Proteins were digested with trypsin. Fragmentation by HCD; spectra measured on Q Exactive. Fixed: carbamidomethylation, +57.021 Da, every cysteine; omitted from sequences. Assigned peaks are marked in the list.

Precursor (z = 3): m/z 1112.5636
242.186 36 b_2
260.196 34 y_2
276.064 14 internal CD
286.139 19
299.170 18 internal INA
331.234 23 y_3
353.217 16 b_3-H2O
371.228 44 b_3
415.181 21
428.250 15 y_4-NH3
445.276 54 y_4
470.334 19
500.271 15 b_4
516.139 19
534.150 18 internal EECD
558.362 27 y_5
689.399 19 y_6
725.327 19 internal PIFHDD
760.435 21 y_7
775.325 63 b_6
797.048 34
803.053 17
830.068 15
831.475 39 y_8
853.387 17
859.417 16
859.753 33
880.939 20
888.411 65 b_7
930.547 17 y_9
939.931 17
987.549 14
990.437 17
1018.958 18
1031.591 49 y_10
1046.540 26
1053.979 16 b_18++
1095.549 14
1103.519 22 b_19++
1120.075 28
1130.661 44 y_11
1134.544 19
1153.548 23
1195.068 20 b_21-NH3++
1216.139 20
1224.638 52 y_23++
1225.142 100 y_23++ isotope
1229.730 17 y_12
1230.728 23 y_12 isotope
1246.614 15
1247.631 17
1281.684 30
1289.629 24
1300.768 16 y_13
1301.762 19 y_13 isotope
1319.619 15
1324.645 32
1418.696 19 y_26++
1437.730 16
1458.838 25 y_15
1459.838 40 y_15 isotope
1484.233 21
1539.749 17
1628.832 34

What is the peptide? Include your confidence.
LKEECDIPIFHDDQHGTAVVTVAAMINALK
Match confidence: secure, 99%

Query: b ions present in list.
b2, b3, b4, b6, b7, b18 and b19.